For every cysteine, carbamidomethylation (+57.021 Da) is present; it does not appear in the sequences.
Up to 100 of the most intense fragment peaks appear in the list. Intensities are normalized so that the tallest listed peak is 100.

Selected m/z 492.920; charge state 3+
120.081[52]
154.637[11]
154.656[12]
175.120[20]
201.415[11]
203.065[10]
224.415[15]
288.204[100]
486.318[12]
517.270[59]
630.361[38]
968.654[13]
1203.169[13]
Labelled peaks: [(120.08, "imm(F)"), (175.12, "y1"), (288.20, "y2"), (517.27, "y4"), (630.36, "y5")]
Putative IDs:
1. DKAQFGAELNDLR, fairly confident, 90%
Mods: none
Theoretical neutral mass: 1475.7369 Da
Matched intensity: 73%
Organism: Periplaneta americana

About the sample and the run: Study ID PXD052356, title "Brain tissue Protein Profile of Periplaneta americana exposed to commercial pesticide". The sample analysed here came from Periplaneta americana. Digested with trypsin. MS instrument: Q Exactive | fragmentation: HCD.